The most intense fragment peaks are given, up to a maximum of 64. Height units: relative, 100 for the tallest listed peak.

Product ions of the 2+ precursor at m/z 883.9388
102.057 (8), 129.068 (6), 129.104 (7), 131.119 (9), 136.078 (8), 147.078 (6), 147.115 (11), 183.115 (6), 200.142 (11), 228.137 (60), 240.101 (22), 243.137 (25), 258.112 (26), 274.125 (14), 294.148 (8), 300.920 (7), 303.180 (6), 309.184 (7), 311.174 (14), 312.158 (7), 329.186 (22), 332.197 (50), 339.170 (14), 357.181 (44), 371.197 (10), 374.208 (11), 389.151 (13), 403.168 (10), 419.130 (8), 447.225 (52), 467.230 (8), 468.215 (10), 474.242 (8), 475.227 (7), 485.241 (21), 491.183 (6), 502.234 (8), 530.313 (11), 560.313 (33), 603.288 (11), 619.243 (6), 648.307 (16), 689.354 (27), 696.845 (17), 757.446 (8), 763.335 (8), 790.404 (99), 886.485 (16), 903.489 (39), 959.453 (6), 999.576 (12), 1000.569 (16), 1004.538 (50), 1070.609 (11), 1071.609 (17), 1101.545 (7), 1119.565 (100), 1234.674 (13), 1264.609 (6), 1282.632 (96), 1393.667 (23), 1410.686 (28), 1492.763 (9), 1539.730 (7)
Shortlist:
1. GGLEQYDTITEIDGQK, probability 0.99
Modified residues: none
Calculated monoisotopic mass: 1765.8370 Da
Explained intensity: 76%
Cleavages seen: 12 of 15
From protein: Trypsin-like peptidase domain-containing protein (RAK27_14345, A0AAW9KCJ5)
Protein's organism: Carnobacterium maltaromaticum
Observed mass: 1765.863 Da
Peak assignments: 147.115: y1 +K; 332.197: y3 +GQ; 447.225: y4 +D; 560.313: y5 +I; 689.354: y6 +E; 790.404: y7 +T; 903.489: y8 +I; 1004.538: y9 +T; 1119.565: y10 +D; 1282.632: y11 +Y; 1410.686: y12 +Q; 1539.730: y13 +E; 228.137: b3 +GGL; 357.181: b4 +E; 485.241: b5 +Q; 648.307: b6 +Y; 763.335: b7 +D; 129.104: y1-H2O; 1101.545: y10-H2O; 1393.667: y12-NH3; 696.845: y12-H2O^2; 339.170: b4-H2O; 467.230: b5-H2O; 468.215: b5-NH3; 959.453: b9-H2O; 200.142: a3; 329.186: a4; 240.101: int. EQ-H2O; 243.137: int. LE; 258.112: int. EQ; 371.197: int. LEQ; 102.057: Imm-E; 136.078: Imm-Y
Further peaks fit a co-eluting peptide: LC(cam)EEYALEQVNIQR (2+, m/z 882.95): 274.125: b2; 303.180: y2; 403.168: b3; 530.313: y4; 886.485: y7; 999.576: y8; 1070.609: y9

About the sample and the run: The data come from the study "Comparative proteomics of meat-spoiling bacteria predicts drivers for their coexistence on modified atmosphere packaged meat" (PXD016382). Proteolysis: trypsin. Fragmentation: HCD; instrument: Q Exactive HF-X.